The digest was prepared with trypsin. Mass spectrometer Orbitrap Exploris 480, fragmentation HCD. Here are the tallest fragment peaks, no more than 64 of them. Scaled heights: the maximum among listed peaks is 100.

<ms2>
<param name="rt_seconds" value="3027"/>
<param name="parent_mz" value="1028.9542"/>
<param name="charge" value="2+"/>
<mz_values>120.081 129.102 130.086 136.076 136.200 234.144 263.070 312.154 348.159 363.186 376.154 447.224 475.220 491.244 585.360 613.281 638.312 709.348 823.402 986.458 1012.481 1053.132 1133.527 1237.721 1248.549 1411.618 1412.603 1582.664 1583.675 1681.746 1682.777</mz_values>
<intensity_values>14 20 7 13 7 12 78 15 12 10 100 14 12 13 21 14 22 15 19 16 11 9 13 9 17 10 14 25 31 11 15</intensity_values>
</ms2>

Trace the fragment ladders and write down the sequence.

Neutral precursor mass: 2055.894 Da, from m/z 1028.9542 at charge 2+.

y ions, from the C-terminus, starting at water plus a proton (19.018):
y2 234.144: +215.126 = a gap consistent with K + S
y3 363.186: +129.042 = E
y4 491.244: +128.058 = Q
y5 638.312: +147.068 = F
y6 709.348: +71.036 = A
y7 823.402: +114.054 = N
y8 986.458: +163.056 = Y
y9 1133.527: +147.069 = F
y10 1248.549: +115.022 = D
y11 1411.618: +163.069 = Y
y13 1582.664: +171.046 = a gap consistent with G + N
y14 1681.746: +99.082 = V
Whole peptide (MH+) minus the last y ion: 375.16 = a gap, left open

b fragments, read from the N-terminus, starting with one proton (1.007):
b2 263.070: +262.063 = a gap consistent with D + M(+15.99), or M + M
b3 376.154: +113.084 = L/I
b4 475.220: +99.066 = V

What the steps support is [gap 262.063]LV[gap 171.046]YDFYNAFQE[gap 215.126]; they leave the rest open. L = Leu or Ile.

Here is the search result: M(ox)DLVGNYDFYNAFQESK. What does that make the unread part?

- M(ox)D: calculated 262.062, observed 262.063
- GN: calculated 171.064, observed 171.046
- SK: calculated 215.127, observed 215.126
Its calculated mass is 2055.888 Da, and the precursor gives 2055.894.

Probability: 99%
Assigned peaks: 234.144 [y2], 363.186 [y3], 491.244 [y4], 638.312 [y5], 709.348 [y6], 823.402 [y7], 986.458 [y8], 1133.527 [y9], 1248.549 [y10], 1411.618 [y11], 1582.664 [y13], 1681.746 [y14], 263.070 [b2], 376.154 [b3], 475.220 [b4], 129.102 [y1-H2O], 130.086 [y1-NH3], 312.154 [b3-CH4SO], 348.159 [a3], 447.224 [a4], 120.081 [immonium F], 136.076 [immonium Y], 1583.675 [y13 13C]